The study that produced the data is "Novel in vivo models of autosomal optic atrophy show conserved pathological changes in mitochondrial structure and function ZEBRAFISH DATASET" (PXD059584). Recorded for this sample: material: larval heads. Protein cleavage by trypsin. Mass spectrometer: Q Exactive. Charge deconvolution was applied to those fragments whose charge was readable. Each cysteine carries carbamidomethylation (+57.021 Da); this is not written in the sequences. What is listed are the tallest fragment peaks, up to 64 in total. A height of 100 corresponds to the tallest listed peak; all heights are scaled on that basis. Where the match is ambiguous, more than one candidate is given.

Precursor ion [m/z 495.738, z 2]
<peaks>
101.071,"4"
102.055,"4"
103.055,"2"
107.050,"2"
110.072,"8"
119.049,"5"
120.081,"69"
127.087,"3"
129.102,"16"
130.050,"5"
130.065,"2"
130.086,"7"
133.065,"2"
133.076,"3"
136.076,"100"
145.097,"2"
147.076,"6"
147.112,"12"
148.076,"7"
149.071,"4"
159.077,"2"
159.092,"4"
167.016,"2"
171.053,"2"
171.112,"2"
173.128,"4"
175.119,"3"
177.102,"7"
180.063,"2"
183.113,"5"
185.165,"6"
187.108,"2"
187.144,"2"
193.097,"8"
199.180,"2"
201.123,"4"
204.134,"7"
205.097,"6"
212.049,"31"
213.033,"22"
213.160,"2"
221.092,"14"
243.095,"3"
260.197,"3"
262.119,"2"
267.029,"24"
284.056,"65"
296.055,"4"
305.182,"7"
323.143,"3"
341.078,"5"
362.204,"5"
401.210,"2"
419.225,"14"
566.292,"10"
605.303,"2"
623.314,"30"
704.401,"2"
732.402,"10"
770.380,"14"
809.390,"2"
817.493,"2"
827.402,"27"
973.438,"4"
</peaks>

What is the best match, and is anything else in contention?
YGFGFGGTGK, 99%

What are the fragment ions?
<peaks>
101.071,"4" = n/a
102.055,"4" = n/a
103.055,"2" = n/a
107.050,"2" = n/a
110.072,"8" = n/a
119.049,"5" = n/a
120.081,"69" = F immonium
127.087,"3" = n/a
129.102,"16" = y1-H2O
130.050,"5" = n/a
130.065,"2" = n/a
130.086,"7" = y1-NH3
133.065,"2" = n/a
133.076,"3" = n/a
136.076,"100" = Y immonium
145.097,"2" = n/a
147.076,"6" = n/a
147.112,"12" = y1
148.076,"7" = n/a
149.071,"4" = n/a
159.077,"2" = internal GT
159.092,"4" = n/a
167.016,"2" = n/a
171.053,"2" = n/a
171.112,"2" = n/a
173.128,"4" = n/a
175.119,"3" = n/a
177.102,"7" = internal GF-CO
180.063,"2" = n/a
183.113,"5" = n/a
185.165,"6" = n/a
187.108,"2" = y2-NH3
187.144,"2" = n/a
193.097,"8" = a2
199.180,"2" = n/a
201.123,"4" = n/a
204.134,"7" = y2
205.097,"6" = internal GF
212.049,"31" = n/a
213.033,"22" = n/a
213.160,"2" = n/a
221.092,"14" = b2
243.095,"3" = n/a
260.197,"3" = n/a
262.119,"2" = internal GFG
267.029,"24" = n/a
284.056,"65" = n/a
296.055,"4" = n/a
305.182,"7" = y3
323.143,"3" = n/a
341.078,"5" = n/a
362.204,"5" = y4
401.210,"2" = y5-H2O
419.225,"14" = y5
566.292,"10" = y6
605.303,"2" = y7-H2O
623.314,"30" = y7
704.401,"2" = n/a
732.402,"10" = n/a
770.380,"14" = y8
809.390,"2" = y9-H2O
817.493,"2" = n/a
827.402,"27" = y9
973.438,"4" = n/a
</peaks>